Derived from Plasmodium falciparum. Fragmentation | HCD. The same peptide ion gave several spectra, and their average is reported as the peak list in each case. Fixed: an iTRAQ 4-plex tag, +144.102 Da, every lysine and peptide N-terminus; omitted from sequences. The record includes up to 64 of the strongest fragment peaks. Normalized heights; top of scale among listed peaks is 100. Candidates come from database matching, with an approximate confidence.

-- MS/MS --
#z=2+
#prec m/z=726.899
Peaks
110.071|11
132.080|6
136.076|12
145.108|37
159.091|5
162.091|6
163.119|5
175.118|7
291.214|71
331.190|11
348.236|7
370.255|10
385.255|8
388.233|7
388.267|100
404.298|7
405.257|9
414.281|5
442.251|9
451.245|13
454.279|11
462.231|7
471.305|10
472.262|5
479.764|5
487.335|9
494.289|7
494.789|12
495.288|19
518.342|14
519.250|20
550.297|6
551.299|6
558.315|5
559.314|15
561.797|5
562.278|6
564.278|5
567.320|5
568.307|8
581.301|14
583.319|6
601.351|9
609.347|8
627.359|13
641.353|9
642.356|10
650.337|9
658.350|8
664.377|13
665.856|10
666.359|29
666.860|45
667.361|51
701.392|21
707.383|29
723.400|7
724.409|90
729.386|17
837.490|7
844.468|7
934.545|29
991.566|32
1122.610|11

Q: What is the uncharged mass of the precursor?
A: From (m/z − 1.00728) × 2 we get 1451.783 Da.

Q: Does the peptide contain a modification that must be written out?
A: No, nothing to report.

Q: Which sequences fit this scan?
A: WMGPIPPAVNAR (prob. 99%)

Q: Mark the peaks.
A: 145.108 intact tag | 159.091 imm(W) | 175.118 y1 | 331.190 b1 | 462.231 b2 | 519.250 b3 | 550.297 internal-PPAVNA | 561.797 y11²⁺ | 627.359 y6 | 701.392 a5 | 707.383 y7-NH3 | 724.409 y7 | 729.386 b5 | 837.490 y8 | 934.545 y9 | 991.566 y10 | 1122.610 y11

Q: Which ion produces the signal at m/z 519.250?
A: The identity of the m/z 519.250 peak is b3: the first 3 residues (WMG), charge 1+.